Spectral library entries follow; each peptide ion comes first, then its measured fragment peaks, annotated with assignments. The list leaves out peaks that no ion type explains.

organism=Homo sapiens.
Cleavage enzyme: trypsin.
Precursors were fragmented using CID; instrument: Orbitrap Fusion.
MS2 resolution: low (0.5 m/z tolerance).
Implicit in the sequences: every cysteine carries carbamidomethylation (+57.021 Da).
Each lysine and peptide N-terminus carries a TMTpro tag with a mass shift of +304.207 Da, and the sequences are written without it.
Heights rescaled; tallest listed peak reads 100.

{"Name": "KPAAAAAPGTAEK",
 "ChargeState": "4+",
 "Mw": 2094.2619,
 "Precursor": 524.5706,
 "Mz": [451.3,452.4,453.9,580.3,581.2,595.4,596.0,651.4,709.5],
 "RelativeIntensity": [33,7,40,59,18,100,51,6,33],
 "ion": ["y1","y1 iso1","y6^2","y2","y2 iso1","b7^2","y10^2","y3","a1"]}
Assignment confidence: 95%

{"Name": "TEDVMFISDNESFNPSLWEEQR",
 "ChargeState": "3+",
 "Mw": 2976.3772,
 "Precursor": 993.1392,
 "Mz": [432.1,522.8,561.3,747.3,748.3,793.5,818.5,860.5,880.5,881.4,901.5,919.6,967.8,975.7,1016.2,1026.5,1027.5,1028.5,1044.5,1045.6,1049.6,1140.6,1141.6,1158.6,1159.6,1209.3,1227.6,1273.7,1342.8,1392.8,1393.8,1819.9],
 "RelativeIntensity": [9,6,33,63,17,80,9,9,21,11,19,7,16,14,11,8,25,6,90,22,15,100,31,43,10,37,11,7,12,14,6,9],
 "ion": ["y3","y8^2","y4","y5","y5 iso1","b11^2","y13^2","y6","b5","b5 iso1","b13-H2O^2","y15^2","b14^2","y16^2","b15^2","y8-H2O","b6","b6 iso1","y8","y8 iso1","y17^2","b7","b7 iso1","y9","y9 iso1","b18^2","b8","b19^2","b9","y11","y11 iso1","b13"]}
Assignment confidence: 99%

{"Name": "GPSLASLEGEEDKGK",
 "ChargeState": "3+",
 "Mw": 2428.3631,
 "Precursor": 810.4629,
 "Mz": [362.1,451.3,471.0,508.3,546.5,593.0,659.4,686.1,730.5,731.6,750.6,850.7,930.6,940.8,961.8,990.1,1034.8,1055.7,1059.7,1060.7,1245.8,1370.8,1489.9,1490.8],
 "RelativeIntensity": [18,15,100,37,25,53,36,88,38,14,37,40,17,16,89,26,64,33,59,24,32,16,60,42],
 "ion": ["b1","y1","y3^2","y2","b3","y5^2","b4","y7^2","b5","b5 iso1","y8^2","y10^2","b7","y3","b13^2","b14^2","y14^2","y4","b8","b8 iso1","b10","y7","b12","b12 iso1"]}
Assignment confidence: 99%

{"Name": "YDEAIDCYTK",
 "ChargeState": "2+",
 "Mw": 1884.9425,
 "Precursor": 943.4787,
 "Mz": [440.3,451.3,468.3,552.4,583.3,684.4,712.4,715.4,783.4,784.4,868.5,875.5,876.5,896.5,897.6,934.6,990.5,991.5,1011.5,1012.5,1103.6,1104.7,1171.5,1174.6,1175.7,1285.6,1303.7,1304.7,1306.6,1334.6,1335.7,1417.7,1418.7,1419.7,1435.6,1436.7],
 "RelativeIntensity": [7,26,17,16,46,6,24,13,35,8,8,100,17,34,11,26,48,11,90,27,25,7,14,29,9,10,44,14,5,11,6,9,21,10,15,6],
 "ion": ["a1","y1","b1","y2","b2","a3","b3","y3","b4","b4 iso1","a5","y4","y4 iso1","b5","b5 iso1","precursor-H2O^2","y5","y5 iso1","b6","b6 iso1","y6","y6 iso1","b7","y7","y7 iso1","y8-H2O","y8","y8 iso1","a8","b8","b8 iso1","b9-H2O","y9","y9 iso1","b9","b9 iso1"]}
Assignment confidence: 99%

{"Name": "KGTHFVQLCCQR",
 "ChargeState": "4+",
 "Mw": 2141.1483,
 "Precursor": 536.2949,
 "Mz": [427.0,432.8,448.4,463.3,482.2,516.7,623.3,736.4,847.4,864.4,865.5],
 "RelativeIntensity": [90,11,23,9,10,100,36,32,10,59,24],
 "ion": ["b6^3","y6^2","b3^2","y3","y7^2","b4^2","y4","y5","y6-NH3","y6","y6 iso1"]}
Assignment confidence: 98%

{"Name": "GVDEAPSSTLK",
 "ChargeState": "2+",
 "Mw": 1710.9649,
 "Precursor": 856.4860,
 "Mz": [451.3,576.4,665.5,705.4,706.4,776.5,777.5,822.5,847.5,936.6,937.6,1007.6,1008.6,1136.7,1137.7,1251.7,1261.7],
 "RelativeIntensity": [36,68,14,33,11,71,21,17,100,85,17,28,20,50,13,23,21],
 "ion": ["y1","b3","y3","b4","b4 iso1","b5","b5 iso1","y5-NH3","precursor-H2O^2","y6","y6 iso1","y7","y7 iso1","y8","y8 iso1","y9","b10"]}
Assignment confidence: 99%